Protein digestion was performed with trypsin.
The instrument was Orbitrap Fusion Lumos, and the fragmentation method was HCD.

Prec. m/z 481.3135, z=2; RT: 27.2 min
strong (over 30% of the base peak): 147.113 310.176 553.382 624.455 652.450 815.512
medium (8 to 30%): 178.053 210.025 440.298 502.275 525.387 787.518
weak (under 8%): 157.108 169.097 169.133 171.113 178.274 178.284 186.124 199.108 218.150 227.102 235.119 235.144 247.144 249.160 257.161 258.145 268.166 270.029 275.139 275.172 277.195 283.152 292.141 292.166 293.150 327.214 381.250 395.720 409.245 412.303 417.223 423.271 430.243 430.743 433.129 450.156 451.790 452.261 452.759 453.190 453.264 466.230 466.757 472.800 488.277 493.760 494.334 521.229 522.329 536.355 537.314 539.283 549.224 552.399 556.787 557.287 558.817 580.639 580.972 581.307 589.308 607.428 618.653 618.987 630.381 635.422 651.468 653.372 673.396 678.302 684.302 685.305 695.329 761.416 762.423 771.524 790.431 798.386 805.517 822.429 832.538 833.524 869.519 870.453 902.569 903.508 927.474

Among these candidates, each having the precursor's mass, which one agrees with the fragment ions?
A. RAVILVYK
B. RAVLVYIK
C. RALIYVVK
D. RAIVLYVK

Answer: A (RAVILVYK).

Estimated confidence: near certain
Labelled peaks: 147.113 [y1] | 310.176 [y2] | 409.245 [y3] | 522.329 [y4] | 805.517 [y7] | 327.214 [b3] | 440.298 [b4] | 553.382 [b5] | 277.195 [b5(2+)] | 652.450 [b6] | 815.512 [b7] | 292.166 [y2-H2O] | 293.150 [y2-NH3] | 423.271 [b4-NH3] | 536.355 [b5-NH3] | 412.303 [a4] | 525.387 [a5] | 624.455 [a6] | 787.518 [a7] | 472.800 [parent-NH3(2+)] | 171.113 [internal AV]